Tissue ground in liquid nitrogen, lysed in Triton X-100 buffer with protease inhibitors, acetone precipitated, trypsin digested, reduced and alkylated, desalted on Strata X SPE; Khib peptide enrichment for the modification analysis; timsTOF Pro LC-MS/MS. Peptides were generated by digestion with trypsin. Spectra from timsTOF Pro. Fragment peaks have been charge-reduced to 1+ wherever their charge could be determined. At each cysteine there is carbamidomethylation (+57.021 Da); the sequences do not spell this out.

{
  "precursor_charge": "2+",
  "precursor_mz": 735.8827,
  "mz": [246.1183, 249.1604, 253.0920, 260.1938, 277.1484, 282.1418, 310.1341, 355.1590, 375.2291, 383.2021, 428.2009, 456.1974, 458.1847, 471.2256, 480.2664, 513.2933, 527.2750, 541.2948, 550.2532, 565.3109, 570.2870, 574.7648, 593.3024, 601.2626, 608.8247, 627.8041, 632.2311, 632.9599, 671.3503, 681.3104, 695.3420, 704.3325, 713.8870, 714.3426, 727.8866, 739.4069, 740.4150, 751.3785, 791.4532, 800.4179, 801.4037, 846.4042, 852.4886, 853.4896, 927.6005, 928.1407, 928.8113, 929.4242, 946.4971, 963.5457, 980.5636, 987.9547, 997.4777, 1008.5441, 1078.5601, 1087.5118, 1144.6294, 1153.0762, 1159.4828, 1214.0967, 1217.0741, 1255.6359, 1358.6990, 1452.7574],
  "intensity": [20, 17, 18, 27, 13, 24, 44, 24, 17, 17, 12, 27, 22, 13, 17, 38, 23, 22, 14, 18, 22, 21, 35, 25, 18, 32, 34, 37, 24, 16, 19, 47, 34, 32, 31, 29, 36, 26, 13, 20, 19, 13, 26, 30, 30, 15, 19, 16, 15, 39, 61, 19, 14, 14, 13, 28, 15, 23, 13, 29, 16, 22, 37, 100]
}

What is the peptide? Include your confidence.
EPTYQLNIHDIK
Estimated probability: 99%

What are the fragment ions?
260.1938 -> y2; 375.2291 -> y3; 739.4069 -> y6; 852.4886 -> y7; 980.5636 -> y8; 671.3503 -> y11^2; 846.4042 -> b7; 310.1341 -> b3-H2O; 601.2626 -> b5-H2O; 714.3426 -> b6-H2O

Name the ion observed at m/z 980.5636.
The ion y8 accounts for m/z 980.5636: the last 8 residues (QLNIHDIK), charge 1+.

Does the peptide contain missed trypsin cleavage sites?
No.

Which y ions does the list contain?
y2, y3, y6, y7, y8 and y11.

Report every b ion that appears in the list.
b7.